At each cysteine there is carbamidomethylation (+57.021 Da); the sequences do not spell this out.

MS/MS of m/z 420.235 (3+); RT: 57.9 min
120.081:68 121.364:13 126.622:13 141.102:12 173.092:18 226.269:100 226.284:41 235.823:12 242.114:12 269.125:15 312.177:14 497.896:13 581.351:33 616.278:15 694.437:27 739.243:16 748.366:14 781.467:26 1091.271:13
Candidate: FSATASLGVIHR
Match probability: 0.90
PTMs: none
Monoisotopic mass: 1257.6830 Da
Bond coverage: 4 of 11
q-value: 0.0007
Species: Chlamydomonas reinhardtii
Precursor neutral mass: 1257.683 Da
Order not shown by the fragments: F1-A5, G8-I10, H11-R12
Annotated peaks:
mz,ion
120.081,imm. F
312.177,y2
581.351,y5
694.437,y6
781.467,y7

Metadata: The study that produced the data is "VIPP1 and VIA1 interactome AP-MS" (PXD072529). The study covers Synechocystis sp. PCC 6803 and Chlamydomonas reinhardtii. The sample: extract: co-immunoprecipitation eluate, in-gel trypsin digest. Digestion protease: trypsin. Fragmentation used: HCD.